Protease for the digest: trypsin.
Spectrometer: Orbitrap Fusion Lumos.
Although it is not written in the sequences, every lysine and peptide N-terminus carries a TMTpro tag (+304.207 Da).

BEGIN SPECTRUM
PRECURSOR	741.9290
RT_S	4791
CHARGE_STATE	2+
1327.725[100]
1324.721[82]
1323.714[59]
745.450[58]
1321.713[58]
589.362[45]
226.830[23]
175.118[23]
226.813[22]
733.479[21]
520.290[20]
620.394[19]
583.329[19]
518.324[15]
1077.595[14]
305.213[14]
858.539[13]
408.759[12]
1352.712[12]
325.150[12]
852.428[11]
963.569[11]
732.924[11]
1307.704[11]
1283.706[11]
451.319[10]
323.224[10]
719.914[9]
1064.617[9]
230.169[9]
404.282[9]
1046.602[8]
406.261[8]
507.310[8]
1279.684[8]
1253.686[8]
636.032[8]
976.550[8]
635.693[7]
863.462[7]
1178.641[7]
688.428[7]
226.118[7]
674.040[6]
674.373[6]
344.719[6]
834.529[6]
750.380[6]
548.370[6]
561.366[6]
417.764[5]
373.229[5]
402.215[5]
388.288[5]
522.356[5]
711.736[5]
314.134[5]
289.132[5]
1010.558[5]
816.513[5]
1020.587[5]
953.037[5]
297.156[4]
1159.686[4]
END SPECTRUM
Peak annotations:
mz,ion
175.118,y1
289.132,y2-NH3
305.213,tag ion
402.215,y3-NH3
406.261,b1
507.310,b2
520.290,y4
620.394,b3
732.924,p-H2O++
733.479,b4
750.380,y6
816.513,b5-H2O
834.529,b5
863.462,y7
963.569,b6
976.550,y8
1046.602,b7-H2O
1064.617,b7
1077.595,y9
1159.686,b8-H2O
What it could be:
  TTLLTETLMR (confidence 99%)
Chemical formula: C58[13C]7H116N14[15N]2O20S
Monoisotopic mass: 1481.8448 Da
Mass error: -0.9 ppm
Bonds covered: 8 of 9
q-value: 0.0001
Observed mass: 1481.843 Da
Residues the ladder does not order: L8-M9